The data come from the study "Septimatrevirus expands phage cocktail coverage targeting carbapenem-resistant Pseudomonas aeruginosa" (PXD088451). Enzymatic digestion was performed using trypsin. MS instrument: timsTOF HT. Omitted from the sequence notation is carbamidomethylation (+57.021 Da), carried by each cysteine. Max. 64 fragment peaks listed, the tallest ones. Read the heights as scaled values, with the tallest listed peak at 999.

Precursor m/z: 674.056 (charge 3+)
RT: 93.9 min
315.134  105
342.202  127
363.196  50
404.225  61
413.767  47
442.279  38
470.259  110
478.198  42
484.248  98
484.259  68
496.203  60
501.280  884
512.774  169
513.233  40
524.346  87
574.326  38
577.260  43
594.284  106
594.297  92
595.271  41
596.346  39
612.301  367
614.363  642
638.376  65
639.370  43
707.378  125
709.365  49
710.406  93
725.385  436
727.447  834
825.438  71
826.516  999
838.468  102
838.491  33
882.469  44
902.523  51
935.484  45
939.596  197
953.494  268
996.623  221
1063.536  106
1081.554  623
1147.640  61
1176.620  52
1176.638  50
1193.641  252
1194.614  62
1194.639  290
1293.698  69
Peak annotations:
  315.134 b3
  342.202 LLD internal
  404.225 y3
  484.248 y4-17
  496.203 b5-17
  501.280 y4
  513.233 b5
  524.346 PTVLL internal
  594.284 b6-18
  595.271 b6-17
  612.301 b6
  614.363 y5
  639.370 PTVLLD internal
  707.378 b7-18
  725.385 b7
  727.447 y6
  826.516 y7
  838.468 b8
  902.523 y17-17^2
  935.484 b9-18
  939.596 y8
  953.494 b9
  996.623 y9
  1063.536 b11-18
  1081.554 b11
  1176.620 b12-18
  1194.639 b12
  1293.698 b13
Possible identities: {"QADPTVLLDAGIVILPQTR": "firm"}
Modifications: none; Share of listed intensity explained: 82%; Cleavages seen: 13 of 18; Order taken from the database: Q1-D3, P4-T5, Q17-R19